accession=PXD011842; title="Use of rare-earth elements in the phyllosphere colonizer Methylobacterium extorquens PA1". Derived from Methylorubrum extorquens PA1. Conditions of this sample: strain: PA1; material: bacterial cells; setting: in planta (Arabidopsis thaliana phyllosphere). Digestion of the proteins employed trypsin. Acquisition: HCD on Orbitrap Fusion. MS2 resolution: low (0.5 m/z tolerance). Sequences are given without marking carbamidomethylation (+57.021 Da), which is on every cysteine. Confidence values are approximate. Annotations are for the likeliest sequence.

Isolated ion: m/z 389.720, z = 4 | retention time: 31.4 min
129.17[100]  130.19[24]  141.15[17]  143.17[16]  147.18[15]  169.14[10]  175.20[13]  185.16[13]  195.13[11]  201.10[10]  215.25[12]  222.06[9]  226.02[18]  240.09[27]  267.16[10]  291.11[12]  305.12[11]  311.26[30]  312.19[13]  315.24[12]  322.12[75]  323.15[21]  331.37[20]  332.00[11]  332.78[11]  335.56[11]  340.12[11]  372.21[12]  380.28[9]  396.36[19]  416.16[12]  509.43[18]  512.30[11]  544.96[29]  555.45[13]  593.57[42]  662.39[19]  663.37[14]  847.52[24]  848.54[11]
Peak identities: 322.12 [y2], 593.57 [y11 2+], 544.96 [y10 2+], 847.52 [y7], 662.39 [y5], 509.43 [y9 2+], 175.20 [y1], 215.25 [a2], 332.00 [y5 2+], 340.12 [y9 3+], 305.12 [y2-NH3], 848.54 [y7 iso1]
Matches:
- IEKPAGIANPKDFR (very strong, 99%)
Mods: none
Molecular formula: C70H114N20O20
Matched intensity: 35%
Backbone bonds with an ion: 7 of 13
Protein match: PrkA family serine protein kinase (BK022_07615, A0A1S1P685)
Measured neutral mass: 1554.851 Da